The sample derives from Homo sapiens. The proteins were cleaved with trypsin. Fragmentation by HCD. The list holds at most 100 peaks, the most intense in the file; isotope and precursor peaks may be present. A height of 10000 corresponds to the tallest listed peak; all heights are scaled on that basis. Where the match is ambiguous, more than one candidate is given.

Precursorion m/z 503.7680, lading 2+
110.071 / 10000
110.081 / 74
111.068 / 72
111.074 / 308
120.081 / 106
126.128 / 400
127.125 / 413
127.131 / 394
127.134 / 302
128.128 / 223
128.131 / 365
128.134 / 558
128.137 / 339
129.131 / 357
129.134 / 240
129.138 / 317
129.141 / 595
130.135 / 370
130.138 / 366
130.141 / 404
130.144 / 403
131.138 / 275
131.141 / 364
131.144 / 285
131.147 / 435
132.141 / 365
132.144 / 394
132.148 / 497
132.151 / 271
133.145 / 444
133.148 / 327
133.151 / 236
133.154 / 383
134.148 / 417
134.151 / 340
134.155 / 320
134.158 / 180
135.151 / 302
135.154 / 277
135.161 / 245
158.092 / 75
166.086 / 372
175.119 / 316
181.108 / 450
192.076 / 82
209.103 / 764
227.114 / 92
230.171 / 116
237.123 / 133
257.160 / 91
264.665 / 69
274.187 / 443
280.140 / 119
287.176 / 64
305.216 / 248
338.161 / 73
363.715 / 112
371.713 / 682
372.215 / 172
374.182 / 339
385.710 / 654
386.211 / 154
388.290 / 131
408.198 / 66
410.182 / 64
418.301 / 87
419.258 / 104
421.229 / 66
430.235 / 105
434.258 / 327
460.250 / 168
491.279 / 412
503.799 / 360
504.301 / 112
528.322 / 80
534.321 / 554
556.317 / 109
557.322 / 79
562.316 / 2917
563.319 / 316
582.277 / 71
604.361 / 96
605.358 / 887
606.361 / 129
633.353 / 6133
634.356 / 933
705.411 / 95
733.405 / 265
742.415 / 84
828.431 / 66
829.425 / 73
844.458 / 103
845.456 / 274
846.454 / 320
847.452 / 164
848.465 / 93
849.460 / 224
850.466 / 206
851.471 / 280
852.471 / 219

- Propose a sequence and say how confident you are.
  [+304.2071]-EGAAHAF [0.98]

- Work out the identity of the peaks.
  110.071 = imm H; 111.074 = imm H M+1; 120.081 = imm F; 126.128 = tag reporter; 127.125 = tag reporter; 127.131 = tag reporter; 127.134 = tag reporter; 128.128 = tag reporter; 128.131 = tag reporter; 128.134 = tag reporter; 128.137 = tag reporter; 129.131 = tag reporter; 129.134 = tag reporter; 129.138 = tag reporter; 129.141 = tag reporter; 130.135 = tag reporter; 130.138 = tag reporter; 130.141 = tag reporter; 130.144 = tag reporter; 131.138 = tag reporter; 131.141 = tag reporter; 131.144 = tag reporter; 131.147 = tag reporter; 132.141 = tag reporter; 132.144 = tag reporter; 132.148 = tag reporter; 132.151 = tag reporter; 133.145 = tag reporter; 133.148 = tag reporter; 133.151 = tag reporter; 133.154 = tag reporter; 134.148 = tag reporter; 134.151 = tag reporter; 134.155 = tag reporter; 134.158 = tag reporter; 135.151 = tag reporter; 135.154 = tag reporter; 135.161 = tag reporter; 166.086 = y1; 181.108 = AH-CO internal; 209.103 = AH internal; 237.123 = y2; 280.140 = AAH internal; 305.216 = cleaved tag; 374.182 = y3; 385.710 = b5^2; 386.211 = b5^2 M+1; 421.229 = b6^2; 434.258 = b1; 491.279 = b2; 534.321 = a3; 562.316 = b3; 563.319 = b3 M+1; 605.358 = a4; 606.361 = a4 M+1; 633.353 = b4; 634.356 = b4 M+1

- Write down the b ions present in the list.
  b1, b2, b3, b4, b5 and b6.

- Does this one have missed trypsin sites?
  Missed sites: 0.

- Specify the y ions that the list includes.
  y1, y2 and y3.